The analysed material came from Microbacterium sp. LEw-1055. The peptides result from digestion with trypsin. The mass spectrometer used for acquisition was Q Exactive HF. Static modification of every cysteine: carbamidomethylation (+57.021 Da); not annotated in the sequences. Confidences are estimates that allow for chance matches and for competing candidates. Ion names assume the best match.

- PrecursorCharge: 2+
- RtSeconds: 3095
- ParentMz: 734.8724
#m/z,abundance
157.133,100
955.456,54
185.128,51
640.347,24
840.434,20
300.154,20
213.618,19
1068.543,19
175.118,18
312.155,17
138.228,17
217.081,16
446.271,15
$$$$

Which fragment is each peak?
y1 +R (175.118); y4 +LTG (446.271); y6 +GH (640.347); y8 +AE (840.434); y9 +D (955.456); y10 +L (1068.543); b2 +AL (185.128); b3 +D (300.154); a2 (157.133); internal DT (217.081)

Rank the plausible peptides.
ALDTLDAEGHLTGR
How sure: 99%

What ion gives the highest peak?
m/z 157.133 is assigned as a2, that is, the first 2 residues (AL), charge 1+, minus CO.

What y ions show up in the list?
y1, y4, y6, y8, y9 and y10.